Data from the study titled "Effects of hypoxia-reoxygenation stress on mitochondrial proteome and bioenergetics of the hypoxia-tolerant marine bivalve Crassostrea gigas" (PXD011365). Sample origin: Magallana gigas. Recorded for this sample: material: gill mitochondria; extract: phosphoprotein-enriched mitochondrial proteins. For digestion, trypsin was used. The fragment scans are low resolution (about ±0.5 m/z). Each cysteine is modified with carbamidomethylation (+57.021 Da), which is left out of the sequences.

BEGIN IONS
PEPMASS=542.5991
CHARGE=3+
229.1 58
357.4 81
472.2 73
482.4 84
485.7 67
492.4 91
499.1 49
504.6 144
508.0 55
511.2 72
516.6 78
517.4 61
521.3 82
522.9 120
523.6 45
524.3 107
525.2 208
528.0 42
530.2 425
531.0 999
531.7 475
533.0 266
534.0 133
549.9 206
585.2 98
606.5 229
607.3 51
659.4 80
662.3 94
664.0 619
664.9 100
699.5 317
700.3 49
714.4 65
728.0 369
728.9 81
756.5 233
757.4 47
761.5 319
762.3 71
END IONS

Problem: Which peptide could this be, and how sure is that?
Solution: NGGADIDRIEICHR
Posterior probability: 0.99

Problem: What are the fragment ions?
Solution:
229.1: b3
472.2: y3
485.7: y12³⁺
492.4: y7²⁺
504.6: y13³⁺
511.2: b6-NH3
521.3: b10²⁺
549.9: y8²⁺
585.2: y4
606.5: y9²⁺
664.0: y10²⁺
699.5: y11²⁺
714.4: y5
728.0: y12²⁺
756.5: y13²⁺

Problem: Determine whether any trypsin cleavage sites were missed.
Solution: 1 missed, following R8.

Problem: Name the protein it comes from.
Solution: Neural cell adhesion molecule 1 (A0A8W8L2H7), residues 646 to 659 (not unique: other genes encoding it, 3).

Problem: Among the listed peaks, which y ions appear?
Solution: y3, y4, y5, y7, y8, y9, y10, y11, y12 and y13.

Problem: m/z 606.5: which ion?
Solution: m/z 606.5 is labelled y9²⁺, which refers to the last 9 residues (IDRIEICHR), charge 2+.